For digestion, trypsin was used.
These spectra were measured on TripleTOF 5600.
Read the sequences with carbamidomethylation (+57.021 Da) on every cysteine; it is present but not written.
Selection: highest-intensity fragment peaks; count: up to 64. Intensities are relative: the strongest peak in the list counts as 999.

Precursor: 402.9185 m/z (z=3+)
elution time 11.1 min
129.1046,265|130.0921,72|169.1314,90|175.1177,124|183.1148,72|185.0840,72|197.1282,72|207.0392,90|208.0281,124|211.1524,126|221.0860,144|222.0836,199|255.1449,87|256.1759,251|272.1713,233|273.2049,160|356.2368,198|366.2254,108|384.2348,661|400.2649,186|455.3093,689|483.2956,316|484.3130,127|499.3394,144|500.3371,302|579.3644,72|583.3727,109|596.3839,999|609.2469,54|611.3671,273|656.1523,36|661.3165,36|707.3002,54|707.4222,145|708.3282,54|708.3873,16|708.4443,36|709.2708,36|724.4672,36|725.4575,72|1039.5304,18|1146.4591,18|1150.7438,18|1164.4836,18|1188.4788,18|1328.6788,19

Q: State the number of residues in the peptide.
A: The peptide is 10 residues long.

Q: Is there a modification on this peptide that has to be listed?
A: Negative.

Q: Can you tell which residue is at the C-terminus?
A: The residue is arginine (R).

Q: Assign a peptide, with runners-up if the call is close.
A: RVQVQPVKPR 0.99

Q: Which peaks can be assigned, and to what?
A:
y5	596.3839
a4	455.3093
b3	384.2348
b4	483.2956
b5	611.3671
b2	256.1759
y2	272.1713
a3	356.2368
y3	400.2649
y6-NH3	707.4222
y4	499.3394
y1	175.1177
b3-H2O	366.2254
int(PV-CO)	169.1314
y2-NH3	255.1449
int(PV)	197.1282
y5-NH3	579.3644

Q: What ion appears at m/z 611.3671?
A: m/z 611.3671 corresponds to b5, i.e. the first 5 residues (RVQVQ), charge 1+.

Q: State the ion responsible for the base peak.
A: It is y5 at m/z 596.3839: the last 5 residues (PVKPR), charge 1+.